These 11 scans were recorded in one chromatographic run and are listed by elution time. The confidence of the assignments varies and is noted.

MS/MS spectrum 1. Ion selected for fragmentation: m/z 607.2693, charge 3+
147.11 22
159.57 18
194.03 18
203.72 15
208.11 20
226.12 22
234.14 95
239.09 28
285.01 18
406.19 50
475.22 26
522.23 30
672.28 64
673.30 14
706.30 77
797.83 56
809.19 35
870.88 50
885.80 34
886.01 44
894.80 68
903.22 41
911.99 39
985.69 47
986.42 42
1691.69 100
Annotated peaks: y1 +K = 147.11, y2 +S = 234.14, y4 +GD = 406.19, y7 +GQN[+0.9840] = 706.30, y15 2+ = 797.83, y16 +P = 1691.69, b6 = 672.28, b9 +EAN = 986.42
Best hit: KPSDEDEANKGQN[+0.9840]GDSK
Conf.: 98%
Could also be: -
Intensity explained: 47%

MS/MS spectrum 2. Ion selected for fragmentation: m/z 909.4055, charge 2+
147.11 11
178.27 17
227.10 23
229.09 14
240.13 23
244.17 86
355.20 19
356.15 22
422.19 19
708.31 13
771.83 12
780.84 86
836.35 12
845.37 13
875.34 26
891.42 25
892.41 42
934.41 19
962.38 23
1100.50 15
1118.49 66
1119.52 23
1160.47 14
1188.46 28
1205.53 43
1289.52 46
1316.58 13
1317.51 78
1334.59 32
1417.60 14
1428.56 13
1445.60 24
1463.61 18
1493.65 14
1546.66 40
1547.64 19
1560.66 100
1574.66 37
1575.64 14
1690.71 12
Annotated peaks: y1 +K = 147.11, y2 +P = 244.17, y6 = 708.31, y8 +PE = 934.41, y10 +PS = 1118.49, y11 +S = 1205.53, y12 +E = 1334.59, y13 +E = 1463.61, y14 +P = 1560.66, y14 2+ = 780.84, y15 2+ +E = 845.37, b3 +KEP = 355.20, b13 = 1445.60, b14 +E = 1574.66, b15 2+ +P = 836.35, y10-H2O = 1100.50, y12-H2O = 1316.58, y14-H2O 2+ = 771.83, b2-H2O = 240.13, b13-NH3 = 1428.56, a13 = 1417.60, a14 = 1546.66, int. EP = 227.10
Best hit: KEPEESPSPESPEEPK, carrying a sodium ion in place of a proton (+21.982 Da) at an undetermined site
Conf.: 90%
Could also be: -

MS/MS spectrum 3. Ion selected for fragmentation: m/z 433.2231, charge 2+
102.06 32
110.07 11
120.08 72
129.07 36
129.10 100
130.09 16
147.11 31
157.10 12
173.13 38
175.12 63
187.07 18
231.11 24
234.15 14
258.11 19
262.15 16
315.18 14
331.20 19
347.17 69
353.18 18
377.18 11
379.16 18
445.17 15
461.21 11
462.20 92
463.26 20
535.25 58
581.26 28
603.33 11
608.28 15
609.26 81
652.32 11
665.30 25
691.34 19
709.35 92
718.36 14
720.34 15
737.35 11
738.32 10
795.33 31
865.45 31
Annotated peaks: y1 +K = 147.11, y2 +S = 234.15, y3 +P = 331.20, y6 +AID[+21.9819] = 652.32, y7 +G = 709.35, b2 +GV = 157.10, b6 = 535.25, y1-NH3 = 130.09, y7-H2O = 691.34, a2 = 129.10, int. GAID[+21.9819] = 379.16
Best hit: GVGAIDPSK with a sodium ion in place of a proton (+21.982 Da); the site is not settled
Conf.: 90%
Could also be: -

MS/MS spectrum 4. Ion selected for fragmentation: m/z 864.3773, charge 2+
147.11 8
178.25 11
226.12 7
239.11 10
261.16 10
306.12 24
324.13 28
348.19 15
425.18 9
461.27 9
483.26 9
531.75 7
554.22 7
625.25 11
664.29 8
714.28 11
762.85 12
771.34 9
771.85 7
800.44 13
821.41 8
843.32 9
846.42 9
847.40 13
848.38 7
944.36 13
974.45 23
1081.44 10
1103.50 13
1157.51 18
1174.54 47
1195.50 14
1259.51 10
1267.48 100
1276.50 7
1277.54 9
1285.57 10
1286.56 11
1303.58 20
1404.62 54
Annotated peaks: y1 +K = 147.11, y2 +N = 261.16, y3 +S = 348.19, y4 +I = 461.27, y9 = 974.45, y10 +E = 1103.50, y11 +A = 1174.54, y12 +E = 1303.58, y13 +T = 1404.62, y14 2+ +H = 771.34, b3 +GEH = 324.13, b4 +T = 425.18, b5 +E = 554.22, b12 = 1267.48, y11-NH3 = 1157.51, y12-H2O = 1285.57, y12-NH3 = 1286.56, b3-H2O = 306.12, int. HT = 239.11
Best hit: GEHTEAEGGVYDISNK, carrying a sodium ion in place of a proton (+21.982 Da) at an undetermined site
Conf.: 90%
Could also be: -

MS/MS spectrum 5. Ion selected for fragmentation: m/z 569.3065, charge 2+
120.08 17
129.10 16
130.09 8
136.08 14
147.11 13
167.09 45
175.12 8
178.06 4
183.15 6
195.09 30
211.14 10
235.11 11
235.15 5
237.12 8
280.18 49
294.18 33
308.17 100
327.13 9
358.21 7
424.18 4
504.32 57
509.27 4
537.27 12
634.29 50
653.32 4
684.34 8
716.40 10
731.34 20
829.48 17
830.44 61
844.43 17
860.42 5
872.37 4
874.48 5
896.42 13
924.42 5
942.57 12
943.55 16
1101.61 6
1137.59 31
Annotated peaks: y1 +K = 147.11, y2 +F = 294.18, y4 +PL = 504.32, y7 +PND = 830.44, b2 +H[+57.0215]L = 308.17, b5 +PND = 634.29, b6 +P = 731.34, b7 +L = 844.43, y1-H2O = 129.10, y1-NH3 = 130.09, a1 = 167.09, a2 = 280.18, int. LP-CO = 183.15, int. LP = 211.14, int. PND = 327.13, int. PLF = 358.21, int. PNDP = 424.18, int. PNDPL = 537.27, int. PNDPLF = 684.34, F immonium = 120.08
Best hit: H[+57.0215]LPNDPLFK
Conf.: 70%
Could also be: [+57.0215]-HLPNDPLFK (confidence 20%)
The peaks do not settle the modification site.

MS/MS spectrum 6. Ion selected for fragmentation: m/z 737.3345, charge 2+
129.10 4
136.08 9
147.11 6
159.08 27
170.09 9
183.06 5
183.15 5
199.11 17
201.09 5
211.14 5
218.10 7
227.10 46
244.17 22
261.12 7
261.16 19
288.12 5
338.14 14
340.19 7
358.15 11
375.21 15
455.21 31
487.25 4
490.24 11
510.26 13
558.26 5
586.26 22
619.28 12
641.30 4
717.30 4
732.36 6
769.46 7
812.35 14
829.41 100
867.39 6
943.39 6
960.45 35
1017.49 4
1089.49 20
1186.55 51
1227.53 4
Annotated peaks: y1 +K = 147.11, y2 +P = 244.17, y3 +M = 375.21, y4 +D = 490.24, y5 +E = 619.28, y6 +L = 732.36, y7 +P = 829.41, y8 +M = 960.45, y9 +E = 1089.49, y10 +P = 1186.55, b2 +SA = 159.08, b3 +E = 288.12, int. PL-CO = 183.15, int. EP-CO = 199.11, int. AE = 201.09, int. PL = 211.14, int. EP = 227.10, int. PLE = 340.19, int. PEM = 358.15, int. PLED = 455.21, int. PLEDM = 586.26
Best hit: SAEPEMPLEDMPK
Conf.: 99%
Could also be: -
Intensity explained: 76% | Cleavage: one end was not made by the enzyme

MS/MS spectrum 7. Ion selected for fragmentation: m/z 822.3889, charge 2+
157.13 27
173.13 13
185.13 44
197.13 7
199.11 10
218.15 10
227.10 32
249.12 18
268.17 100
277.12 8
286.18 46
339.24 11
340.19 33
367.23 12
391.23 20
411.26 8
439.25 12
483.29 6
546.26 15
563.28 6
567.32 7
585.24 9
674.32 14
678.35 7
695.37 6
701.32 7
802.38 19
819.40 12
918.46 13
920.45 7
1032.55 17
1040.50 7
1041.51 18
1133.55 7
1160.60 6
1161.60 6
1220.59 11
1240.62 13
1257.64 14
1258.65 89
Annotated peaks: y3 +PFK = 391.23, y6 +SAE = 678.35, y8 +QN = 920.45, y11 +GGV = 1133.55, y12 +S = 1220.59, b2 +EF = 277.12, a2 = 249.12
Best hit: EFFSGGVQNSAEPFK
Conf.: 90%
Could also be: -
Intensity explained: 11% | Cleavage: one end was not made by the enzyme

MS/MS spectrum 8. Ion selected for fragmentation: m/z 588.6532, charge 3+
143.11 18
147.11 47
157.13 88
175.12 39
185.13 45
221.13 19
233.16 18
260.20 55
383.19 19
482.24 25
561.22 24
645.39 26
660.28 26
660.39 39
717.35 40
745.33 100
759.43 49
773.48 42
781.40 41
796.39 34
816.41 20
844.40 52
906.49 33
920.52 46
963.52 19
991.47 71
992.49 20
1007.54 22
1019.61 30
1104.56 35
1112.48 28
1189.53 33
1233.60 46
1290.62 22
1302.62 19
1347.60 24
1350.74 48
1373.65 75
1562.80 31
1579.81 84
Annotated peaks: y1 +K = 147.11, y2 +L = 260.20, y6 = 660.39, y7 +L = 773.48, y9 +VF = 1019.61, y11 +HH[+57.0215] = 1350.74, y13 +ND = 1579.81, b2 +AL = 185.13, b6 = 745.33, b7 +V = 844.40, b8 +F = 991.47, b9 +L = 1104.56, b10 +E = 1233.60, b11 +G = 1290.62, y13-NH3 = 1562.80, y13-H2O 2+ = 781.40, b12-H2O = 1373.65, a2 = 157.13, a7 = 816.41, int. NDHH[+57.0215] = 561.22
Best hit: ALNDHH[+57.0215]VFLEGTILK
Conf.: 30%
Could also be: ALNDH[+57.0215]HVFLEGTILK (confidence 25%); ALNDH[+57.0215]HVFLEGTLLK (confidence 10%); [+57.0215]-ALNDHHVFLEGTILK (confidence 5%)

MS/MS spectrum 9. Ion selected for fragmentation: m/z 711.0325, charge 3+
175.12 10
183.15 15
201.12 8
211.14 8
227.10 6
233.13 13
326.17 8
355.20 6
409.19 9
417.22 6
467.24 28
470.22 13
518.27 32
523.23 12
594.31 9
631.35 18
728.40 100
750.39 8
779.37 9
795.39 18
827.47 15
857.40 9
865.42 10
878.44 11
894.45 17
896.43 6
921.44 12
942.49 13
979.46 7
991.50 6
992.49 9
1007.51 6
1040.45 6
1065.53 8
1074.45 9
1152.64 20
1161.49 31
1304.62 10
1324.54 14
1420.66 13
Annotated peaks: no assignments
Best hit: none found

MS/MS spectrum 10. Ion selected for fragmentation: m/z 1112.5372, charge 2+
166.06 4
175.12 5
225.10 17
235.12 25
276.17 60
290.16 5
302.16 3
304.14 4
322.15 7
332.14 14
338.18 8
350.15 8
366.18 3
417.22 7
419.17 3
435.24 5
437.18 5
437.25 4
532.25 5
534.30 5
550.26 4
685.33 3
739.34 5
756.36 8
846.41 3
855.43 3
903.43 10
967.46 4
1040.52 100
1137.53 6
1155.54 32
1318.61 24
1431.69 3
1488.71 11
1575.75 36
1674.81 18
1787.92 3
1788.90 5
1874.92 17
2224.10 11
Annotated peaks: y1 +R = 175.12, y2 +T = 276.17, y5 +FFD = 685.33, y6 +A = 756.36, y7 +V = 855.43, y9 +GQ = 1040.52, y10 +N[+0.9840] = 1155.54, y11 +Y = 1318.61, y12 +L = 1431.69, y13 +G = 1488.71, y14 +S = 1575.75, y15 +V = 1674.81, y16 +L = 1787.92, y17 +S = 1874.92, b3 +DPH = 350.15, b4 +S = 437.18, b5 +L = 550.26, y6-NH3 = 739.34, y10-H2O = 1137.53, b3-H2O = 332.14, b4-H2O = 419.17, b5-H2O = 532.25, a3 = 322.15, int. HS = 225.10, int. PH = 235.12, int. HSL = 338.18, int. AFF = 366.18, int. PHSL = 435.24, int. HSLV = 437.25, int. PHSLV = 534.30
Best hit: DPHSLVSGLYN[+0.9840]GQVAFFDTR
Conf.: 99%
Could also be: -
Intensity explained: 89%

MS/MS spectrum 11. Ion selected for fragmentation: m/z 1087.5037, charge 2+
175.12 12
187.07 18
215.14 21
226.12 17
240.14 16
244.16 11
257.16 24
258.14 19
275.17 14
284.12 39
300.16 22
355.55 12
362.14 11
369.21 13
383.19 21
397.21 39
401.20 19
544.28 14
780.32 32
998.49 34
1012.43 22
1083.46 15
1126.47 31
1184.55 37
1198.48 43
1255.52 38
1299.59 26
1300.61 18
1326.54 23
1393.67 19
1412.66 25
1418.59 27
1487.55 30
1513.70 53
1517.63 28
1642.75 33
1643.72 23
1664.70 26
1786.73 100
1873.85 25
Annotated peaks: y2 +QK = 275.17, y11 = 1299.59, y12 +L = 1412.66, y13 +T = 1513.70, y14 +E = 1642.75, b2 +DA = 187.07, b3 +I = 300.16, b4 +T = 401.20, b9 = 1012.43, b10 +A = 1083.46, b11 +D = 1198.48, b12 +Q = 1326.54, b16 = 1786.73, y2-H2O = 257.16, y2-NH3 = 258.14, b4-H2O = 383.19, int. IT = 215.14
Best hit: DAITMETLDADQIMTDIQK with a sodium ion in place of a proton (+21.982 Da) (unlocalised)
Conf.: 90%
Could also be: -

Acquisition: The study traces how sperm conjugation evolved across arthropods and uses comparative proteomics of spermatostyles (sperm conjugate structures) from true bugs to test for molecular convergence with beetles. Spermatostyles pooled from several males were prepared in two replicate samples per species, each split into four gel slices. Recorded for this sample: organism: Cuerna striata; material: spermatostyles (pooled from several males); extract: SDS-PAGE gel slice, in-gel tryptic digest; fraction: gel slice 2. Digested with trypsin. Instrument: Orbitrap Fusion Lumos.